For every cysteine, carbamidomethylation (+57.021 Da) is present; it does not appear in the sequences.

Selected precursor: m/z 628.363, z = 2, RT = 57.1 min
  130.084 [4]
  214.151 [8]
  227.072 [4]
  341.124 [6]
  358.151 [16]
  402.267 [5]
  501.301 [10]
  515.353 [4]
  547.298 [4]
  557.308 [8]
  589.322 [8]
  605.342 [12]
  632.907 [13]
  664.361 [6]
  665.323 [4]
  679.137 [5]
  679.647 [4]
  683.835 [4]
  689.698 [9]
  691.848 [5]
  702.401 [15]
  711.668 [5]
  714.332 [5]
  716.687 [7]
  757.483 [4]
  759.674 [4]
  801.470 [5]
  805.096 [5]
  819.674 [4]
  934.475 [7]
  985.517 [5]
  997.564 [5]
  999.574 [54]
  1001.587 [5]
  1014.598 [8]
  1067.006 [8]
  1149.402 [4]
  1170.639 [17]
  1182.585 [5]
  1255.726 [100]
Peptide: QIQEEILGVVK
Match confidence: 0.90
Mods: none
Matched intensity: 32%
Bond coverage: 4 of 10
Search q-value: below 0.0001
Organism: Cuniculiplasma divulgatum
Observed mass: 1254.711 Da
Order not fixed by the main ion series: Q1-I2, Q3-E4, E5-I6, G8-K11
Peak labels:
mz,ion
130.084,y1-NH3
402.267,y4
515.353,y5
757.483,y7
997.564,y9-NH3
1014.598,y9
1255.726,precursor

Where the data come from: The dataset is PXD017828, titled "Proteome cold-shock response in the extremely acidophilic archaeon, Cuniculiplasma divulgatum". The sample analysed here came from Cuniculiplasma divulgatum. Protein cleavage by trypsin.